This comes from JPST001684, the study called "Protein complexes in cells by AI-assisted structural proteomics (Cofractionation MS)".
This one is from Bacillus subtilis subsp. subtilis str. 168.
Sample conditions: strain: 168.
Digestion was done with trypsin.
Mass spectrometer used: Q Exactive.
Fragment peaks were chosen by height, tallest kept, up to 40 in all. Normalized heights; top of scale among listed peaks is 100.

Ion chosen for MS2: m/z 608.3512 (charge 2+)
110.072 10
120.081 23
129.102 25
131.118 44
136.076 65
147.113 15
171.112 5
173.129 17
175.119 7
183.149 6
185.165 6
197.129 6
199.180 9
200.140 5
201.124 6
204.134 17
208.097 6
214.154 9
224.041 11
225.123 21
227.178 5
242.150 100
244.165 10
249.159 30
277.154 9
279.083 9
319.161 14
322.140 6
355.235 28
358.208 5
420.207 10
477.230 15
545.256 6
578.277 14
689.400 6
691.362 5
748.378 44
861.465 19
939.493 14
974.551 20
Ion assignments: {"y1-H2O": 129.102, "y1": 147.113, "internal IG": 171.112, "internal LI-CO": 199.180, "y2": 204.134, "a2": 214.154, "b2-NH3": 225.123, "internal LI": 227.178, "b2": 242.150, "y3": 319.161, "b3": 355.235, "y4": 420.207, "y5": 477.230, "y6": 578.277, "y7": 691.362, "y8": 748.378, "y9": 861.465, "y10": 974.551}
Interpretation: LQLIGITGTN(deam)GK, probability 0.99
PTMs: deamidation on N10
Mass error: +0.7 ppm
Bonds covered: 10 of 11
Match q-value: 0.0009
Measured neutral mass: 1214.688 Da